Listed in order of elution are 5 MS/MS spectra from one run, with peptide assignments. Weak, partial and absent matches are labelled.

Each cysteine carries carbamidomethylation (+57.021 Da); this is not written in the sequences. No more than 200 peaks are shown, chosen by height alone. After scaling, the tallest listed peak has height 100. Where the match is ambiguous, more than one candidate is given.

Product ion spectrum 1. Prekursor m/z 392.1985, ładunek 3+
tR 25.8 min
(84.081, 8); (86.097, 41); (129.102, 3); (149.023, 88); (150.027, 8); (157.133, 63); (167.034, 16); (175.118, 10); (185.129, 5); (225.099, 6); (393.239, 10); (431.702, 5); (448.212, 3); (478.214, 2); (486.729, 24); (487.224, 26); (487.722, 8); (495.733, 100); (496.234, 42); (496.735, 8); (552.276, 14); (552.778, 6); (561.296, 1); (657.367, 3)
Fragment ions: 495.733 -> y8++, 157.133 -> a2, 496.234 -> y8++ isotope, 86.097 -> immonium L/I, 487.224 -> y8-NH3++, 486.729 -> y8-H2O++, 552.276 -> y9++, 175.118 -> y1, 496.735 -> y8++ 2nd isotope, 487.722 -> y8-NH3++ isotope, 552.778 -> y9++ isotope, 185.129 -> b2, 431.702 -> y7++, 448.212 -> y4
Shortlist: {"AIQREEGSER": "highly likely, 95%"}
Order taken from the database: R4-E6, G7-E9

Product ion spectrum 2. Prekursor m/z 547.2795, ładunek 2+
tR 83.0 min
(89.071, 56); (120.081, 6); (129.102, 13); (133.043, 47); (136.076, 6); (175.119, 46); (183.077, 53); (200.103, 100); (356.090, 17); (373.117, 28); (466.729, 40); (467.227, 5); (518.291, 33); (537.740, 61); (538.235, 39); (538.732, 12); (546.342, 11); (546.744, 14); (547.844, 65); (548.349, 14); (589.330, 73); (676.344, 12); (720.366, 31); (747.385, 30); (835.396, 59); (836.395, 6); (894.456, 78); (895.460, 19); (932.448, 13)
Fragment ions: 200.103 -> b2, 894.456 -> y8, 589.330 -> y5, 183.077 -> b2-NH3, 747.385 -> y7, 895.460 -> y8 isotope, 129.102 -> y1-H2O, 676.344 -> y6, 120.081 -> immonium F
Shortlist: {"AQFASEAELK": "highly likely, 90%"}
Order taken from the database: A1-Q2, E6-K10
Further peaks fit a co-eluting peptide: CPDMATLER (2+), giving 175.119 -> y1, 373.117 -> b3, 518.291 -> y4, 720.366 -> y6, 835.396 -> y7, 932.448 -> y8

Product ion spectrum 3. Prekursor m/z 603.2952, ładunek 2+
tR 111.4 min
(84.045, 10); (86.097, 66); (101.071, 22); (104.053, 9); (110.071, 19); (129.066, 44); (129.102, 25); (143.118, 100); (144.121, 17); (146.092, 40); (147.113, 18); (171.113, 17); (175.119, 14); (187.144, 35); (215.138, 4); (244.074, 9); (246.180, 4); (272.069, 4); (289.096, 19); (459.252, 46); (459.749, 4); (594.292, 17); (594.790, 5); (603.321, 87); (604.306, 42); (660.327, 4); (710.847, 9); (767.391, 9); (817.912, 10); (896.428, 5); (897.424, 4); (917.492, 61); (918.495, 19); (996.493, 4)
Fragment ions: 143.118 -> internal AV-CO, 86.097 -> immonium L/I, 917.492 -> y8, 459.252 -> y8++, 129.102 -> y1-H2O, 101.071 -> a1, 918.495 -> y8 isotope, 289.096 -> b2, 147.113 -> y1, 144.121 -> internal AV-CO isotope, 594.292 -> parent-H2O++, 171.113 -> internal AV, 84.045 -> immonium Q-NH3, 104.053 -> immonium M, 594.790 -> parent-H2O++ isotope, 246.180 -> y2, 459.749 -> y8++ isotope, 272.069 -> b2-NH3
Shortlist: {"QCPCAVLMVK": "more likely than not, 70%"}

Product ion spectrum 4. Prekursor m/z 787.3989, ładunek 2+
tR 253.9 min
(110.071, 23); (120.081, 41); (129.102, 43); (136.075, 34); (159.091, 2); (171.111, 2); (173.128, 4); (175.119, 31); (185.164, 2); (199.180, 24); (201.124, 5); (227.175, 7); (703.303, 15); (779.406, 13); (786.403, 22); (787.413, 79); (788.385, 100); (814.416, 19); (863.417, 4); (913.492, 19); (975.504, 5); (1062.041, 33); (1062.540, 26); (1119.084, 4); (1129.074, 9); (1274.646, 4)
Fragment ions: none made
Shortlist: unknown

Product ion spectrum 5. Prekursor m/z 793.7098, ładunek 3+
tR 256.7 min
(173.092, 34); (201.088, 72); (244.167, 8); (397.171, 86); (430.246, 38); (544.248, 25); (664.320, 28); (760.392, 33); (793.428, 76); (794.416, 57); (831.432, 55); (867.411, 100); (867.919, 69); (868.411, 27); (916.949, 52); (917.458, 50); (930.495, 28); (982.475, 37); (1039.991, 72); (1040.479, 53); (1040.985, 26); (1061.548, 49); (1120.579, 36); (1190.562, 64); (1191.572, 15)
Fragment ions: none made
Shortlist: not identified

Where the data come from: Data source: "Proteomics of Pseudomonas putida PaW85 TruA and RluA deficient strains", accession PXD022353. Taxonomy: Pseudomonas putida KT2440. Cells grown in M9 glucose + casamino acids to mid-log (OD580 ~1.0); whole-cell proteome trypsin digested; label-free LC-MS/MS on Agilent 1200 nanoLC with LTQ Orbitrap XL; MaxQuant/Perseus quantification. Experimental condition: strain: PaW85 (KT2440 isogenic); material: whole cells; genotype: wild type; medium: M9 glucose + casamino acids; time: mid-log phase. Digestion enzyme: trypsin. Instrument of acquisition: LTQ Orbitrap XL.